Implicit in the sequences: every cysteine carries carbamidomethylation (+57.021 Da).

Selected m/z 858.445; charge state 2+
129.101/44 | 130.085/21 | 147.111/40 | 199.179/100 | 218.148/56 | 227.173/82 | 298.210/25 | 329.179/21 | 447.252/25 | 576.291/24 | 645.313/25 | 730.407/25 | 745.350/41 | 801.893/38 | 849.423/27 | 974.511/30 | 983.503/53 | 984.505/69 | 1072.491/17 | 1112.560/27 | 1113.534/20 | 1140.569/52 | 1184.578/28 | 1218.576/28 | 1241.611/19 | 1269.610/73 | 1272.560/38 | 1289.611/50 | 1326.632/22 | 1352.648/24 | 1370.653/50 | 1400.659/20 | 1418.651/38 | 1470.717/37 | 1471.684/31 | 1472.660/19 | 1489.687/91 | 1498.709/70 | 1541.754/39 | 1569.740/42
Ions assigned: 147.111: y1 +K | 218.148: y2 +A | 447.252: y4 +TQ | 576.291: y5 +E | 974.511: y8 +RLE | 1218.576: y10 +ED | 1289.611: y11 +A | 645.313: y11 2+ | 1418.651: y12 +E | 1489.687: y13 +A | 745.350: y13 2+ | 801.893: y14 2+ +L | 227.173: b2 +LL | 298.210: b3 +A | 1140.569: b10 | 1269.610: b11 +E | 1370.653: b12 +T | 1498.709: b13 +Q | 1569.740: b14 +A | 129.101: y1-H2O | 130.085: y1-NH3 | 329.179: y3-NH3 | 1072.491: y9-NH3 | 1400.659: y12-H2O | 1471.684: y13-H2O | 1472.660: y13-NH3 | 1352.648: b12-H2O | 199.179: a2 | 1241.611: a11 | 1470.717: a13 | 1541.754: a14 | 849.423: prec-H2O 2+
Possible sequences:
1) LLAEAEDRLEETQAK (0.99)
Modifications: none
Monoisotopic mass: 1714.8737 Da
Share of listed intensity explained: 82%
Bonds covered: 11 of 14
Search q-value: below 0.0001
Organism: Toxoplasma gondii
Observed mass: 1714.875 Da
Stretches of unproven order: E6-D7, R8-E10

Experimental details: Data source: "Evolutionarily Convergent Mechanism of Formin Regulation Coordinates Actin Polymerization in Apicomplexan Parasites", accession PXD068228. The sample analysed here came from Toxoplasma gondii ME49. Experimental condition: strain: ME49; extract: in-gel tryptic digest. Proteolysis was carried out with trypsin. The measurements were made on Orbitrap Eclipse.